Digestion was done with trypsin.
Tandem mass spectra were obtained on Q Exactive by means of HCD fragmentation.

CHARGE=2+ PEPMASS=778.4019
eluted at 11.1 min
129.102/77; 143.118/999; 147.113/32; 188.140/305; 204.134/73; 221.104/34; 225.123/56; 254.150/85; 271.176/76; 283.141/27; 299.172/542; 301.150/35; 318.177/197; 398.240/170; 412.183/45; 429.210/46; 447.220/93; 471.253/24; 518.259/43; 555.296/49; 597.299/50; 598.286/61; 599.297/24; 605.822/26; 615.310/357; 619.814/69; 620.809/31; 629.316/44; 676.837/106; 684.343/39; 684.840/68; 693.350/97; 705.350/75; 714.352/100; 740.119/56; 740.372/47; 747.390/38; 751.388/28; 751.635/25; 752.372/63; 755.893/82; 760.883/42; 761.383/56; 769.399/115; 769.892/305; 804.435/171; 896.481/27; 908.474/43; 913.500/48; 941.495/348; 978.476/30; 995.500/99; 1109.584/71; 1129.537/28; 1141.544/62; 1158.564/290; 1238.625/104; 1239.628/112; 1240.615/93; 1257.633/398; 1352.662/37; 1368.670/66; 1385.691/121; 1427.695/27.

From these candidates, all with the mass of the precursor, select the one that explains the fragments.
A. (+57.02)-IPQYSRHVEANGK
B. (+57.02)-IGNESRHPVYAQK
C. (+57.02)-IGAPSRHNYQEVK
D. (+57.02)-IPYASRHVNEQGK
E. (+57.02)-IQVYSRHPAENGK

Choice E, (+57.02)-IQVYSRHPAENGK. Matching the b and y ions to the spectrum gives 11 for A, 5 for B, 7 for C, 7 for D and 26 for E.

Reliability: 0.85
Fragment matches: y1-H2O (129.102) | a1 (143.118) | y1 (147.113) | y2 (204.134) | a2 (271.176) | b2 (299.172) | y3-NH3 (301.150) | y3 (318.177) | b3 (398.240) | internal-PAEN (412.183) | y4-H2O (429.210) | y4 (447.220) | b7²⁺ (471.253) | y5 (518.259) | b9²⁺ (555.296) | y6-H2O (597.299) | y6-NH3 (598.286) | y6 (615.310) | b10²⁺ (619.814) | y11-NH3²⁺ (620.809) | y11²⁺ (629.316) | b11²⁺ (676.837) | y12-H2O²⁺ (684.343) | y12-NH3²⁺ (684.840) | y12²⁺ (693.350) | b12²⁺ (705.350) | y7 (752.372) | p-H2O²⁺ (769.399) | p-NH3²⁺ (769.892) | b6 (804.435) | y8 (908.474) | a7 (913.500) | b7 (941.495) | y9-NH3 (978.476) | y9 (995.500) | b9 (1109.584) | y10-NH3 (1141.544) | y10 (1158.564) | b10 (1238.625) | y11-H2O (1239.628) | y11-NH3 (1240.615) | y11 (1257.633) | b11 (1352.662) | y12-NH3 (1368.670) | y12 (1385.691)